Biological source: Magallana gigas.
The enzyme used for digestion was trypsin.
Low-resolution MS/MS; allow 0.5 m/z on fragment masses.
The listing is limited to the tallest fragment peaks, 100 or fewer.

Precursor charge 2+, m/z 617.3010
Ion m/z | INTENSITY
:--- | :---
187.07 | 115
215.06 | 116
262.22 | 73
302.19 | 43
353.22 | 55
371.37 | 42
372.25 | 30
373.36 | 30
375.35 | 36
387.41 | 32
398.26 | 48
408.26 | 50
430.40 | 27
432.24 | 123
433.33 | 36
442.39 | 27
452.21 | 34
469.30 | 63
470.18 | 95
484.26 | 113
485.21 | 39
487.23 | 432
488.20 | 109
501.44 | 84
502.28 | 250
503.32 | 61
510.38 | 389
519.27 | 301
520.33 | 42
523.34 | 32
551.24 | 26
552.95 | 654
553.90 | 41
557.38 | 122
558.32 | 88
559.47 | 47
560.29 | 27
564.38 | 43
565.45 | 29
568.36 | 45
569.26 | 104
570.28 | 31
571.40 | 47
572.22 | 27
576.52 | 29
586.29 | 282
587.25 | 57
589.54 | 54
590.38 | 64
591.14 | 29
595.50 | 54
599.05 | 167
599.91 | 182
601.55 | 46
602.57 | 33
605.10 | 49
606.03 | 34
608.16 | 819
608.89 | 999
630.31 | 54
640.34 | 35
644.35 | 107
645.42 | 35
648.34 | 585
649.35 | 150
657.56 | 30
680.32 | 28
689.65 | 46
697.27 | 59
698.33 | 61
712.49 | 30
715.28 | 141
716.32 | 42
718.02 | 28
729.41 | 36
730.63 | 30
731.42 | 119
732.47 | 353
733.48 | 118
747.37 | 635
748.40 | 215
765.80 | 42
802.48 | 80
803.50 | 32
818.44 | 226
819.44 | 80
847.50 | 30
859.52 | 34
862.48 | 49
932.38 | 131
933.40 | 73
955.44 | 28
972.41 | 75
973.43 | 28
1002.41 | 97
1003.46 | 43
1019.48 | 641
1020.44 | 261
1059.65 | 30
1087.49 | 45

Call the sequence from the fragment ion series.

The precursor is at m/z 617.3010, its charge is 2+, and its neutral mass is 1232.587 Da.

y series, reading in from the C-terminus, initial value water plus a proton (19.018):
y2 262.22: +243.20 = tentatively D + K/Q, or E + N, or G + W, or R + S, order unknown
y3 375.35: +113.13 = L/I
y4 432.24: +56.89 = G
y5 519.27: +87.03 = S
y6 648.34: +129.07 = E
y7 747.37: +99.03 = V
y8 818.44: +71.07 = A
y9 932.38: +113.94 = N
y10 1019.48: +87.10 = S
Delta (MH+ - last y): 214.11 = tentatively D + V, or L/I + T, order unknown

b series, reading in from the N-terminus, initial value a proton (1.007):
b2 215.06: +214.05 = tentatively D + V, or L/I + T, order unknown
b3 302.19: +87.13 = S
b5 487.23: +185.04 = tentatively A + N, or G + K/Q, order unknown
b6 586.29: +99.06 = V
b7 715.28: +128.99 = E
b8 802.48: +87.20 = S
b9 859.52: +57.04 = G
b10 972.41: +112.89 = L/I
b11 1087.49: +115.08 = D
From the last b ion up to MH+ less water: 128.09 = K/Q

What the steps support is (214.05 Da)SNAVESGLD(K/Q); they leave the rest open. Read L as L or I.

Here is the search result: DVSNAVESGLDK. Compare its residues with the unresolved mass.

214.05: DV, 214.095 by calculation
Total: 1232.588 Da calculated, 1232.587 Da from the precursor.

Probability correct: 99%
Interpreted peaks:
* 608.16 = prec-H2O++
* 1019.48 = y10
* 747.37 = y7
* 648.34 = y6
* 487.23 = b5
* 510.38 = y10++
* 519.27 = y5
* 586.29 = b6
* 1020.44 = y10 M+1
* 502.28 = y5-NH3
* 818.44 = y8
* 748.40 = y7 M+1
* 649.35 = y6 M+1
* 715.28 = b7
* 932.38 = y9
* 432.24 = y4
* 215.06 = b2
* 187.07 = a2
* 488.20 = b5 M+1
* 569.26 = b6-NH3
* 1002.41 = y10-NH3
* 470.18 = b5-NH3
* 802.48 = b8
* 819.44 = y8 M+1
* 972.41 = b10
* 262.22 = y2
* 933.40 = y9 M+1
* 698.33 = b7-NH3
* 503.32 = y5-NH3 M+1
* 697.27 = b7-H2O
* 587.25 = b6 M+1
* 630.31 = y6-H2O
* 398.26 = b4-H2O
* 1087.49 = b11
* 568.36 = b6-H2O
* 302.19 = b3
* 1003.46 = y10-NH3 M+1
* 520.33 = y5 M+1
* 716.32 = b7 M+1
* 375.35 = y3
* 729.41 = y7-H2O
* 433.33 = y4 M+1
* 859.52 = b9
* 803.50 = b8 M+1
* 570.28 = b6-NH3 M+1
* 973.43 = b10 M+1
* 955.44 = b10-NH3